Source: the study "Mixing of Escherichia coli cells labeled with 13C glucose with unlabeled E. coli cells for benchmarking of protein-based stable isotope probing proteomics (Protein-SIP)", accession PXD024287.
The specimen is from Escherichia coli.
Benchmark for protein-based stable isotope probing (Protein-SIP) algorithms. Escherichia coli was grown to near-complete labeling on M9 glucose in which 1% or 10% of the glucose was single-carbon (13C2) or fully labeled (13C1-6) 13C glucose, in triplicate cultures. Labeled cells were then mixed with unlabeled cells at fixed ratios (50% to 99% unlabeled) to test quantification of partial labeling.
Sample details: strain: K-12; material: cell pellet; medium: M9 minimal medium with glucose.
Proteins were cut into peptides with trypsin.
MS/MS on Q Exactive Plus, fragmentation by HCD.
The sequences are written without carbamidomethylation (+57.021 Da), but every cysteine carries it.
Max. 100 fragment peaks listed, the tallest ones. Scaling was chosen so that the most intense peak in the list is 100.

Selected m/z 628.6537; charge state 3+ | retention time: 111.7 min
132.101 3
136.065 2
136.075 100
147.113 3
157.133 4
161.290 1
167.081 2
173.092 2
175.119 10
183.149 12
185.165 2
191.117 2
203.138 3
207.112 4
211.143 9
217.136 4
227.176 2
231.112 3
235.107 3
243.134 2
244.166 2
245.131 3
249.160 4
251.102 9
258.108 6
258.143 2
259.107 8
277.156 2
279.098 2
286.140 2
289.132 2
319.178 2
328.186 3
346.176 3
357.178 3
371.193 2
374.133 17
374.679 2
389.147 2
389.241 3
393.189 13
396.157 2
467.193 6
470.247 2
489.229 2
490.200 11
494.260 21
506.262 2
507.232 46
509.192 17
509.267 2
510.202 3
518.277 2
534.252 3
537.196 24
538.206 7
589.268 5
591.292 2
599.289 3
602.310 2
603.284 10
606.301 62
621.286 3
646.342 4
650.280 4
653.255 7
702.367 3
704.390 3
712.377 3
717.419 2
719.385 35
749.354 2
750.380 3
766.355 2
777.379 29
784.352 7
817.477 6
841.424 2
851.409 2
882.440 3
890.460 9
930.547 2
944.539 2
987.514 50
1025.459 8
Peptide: YAADLSYLPLMQELEK
Certainty: near certain
Lower-ranked matches: none found
Mods: none; Precursor mass error: +0.3 ppm; Cleavages seen: 11 of 15; Protein's organism: Escherichia coli; Neutral mass: 1882.939 Da; Order not fixed by the main ion series: Y1-A2, A3-L5, L14-E15
Marked peaks: 136.075 is Imm-Y | 147.113 is y1 | 207.112 is a2 | 235.107 is b2 | 258.108 is int. AAD | 258.143 is y2-H2O | 371.193 is int. QEL | 389.147 is int. MQE | 389.241 is y3 | 494.260 is y8++ | 506.262 is a5 | 518.277 is y4 | 534.252 is b5 | 599.289 is int. PLMQE | 603.284 is b6-H2O | 621.286 is b6 | 646.342 is y5 | 777.379 is y6 | 784.352 is b7 | 890.460 is y7 | 987.514 is y8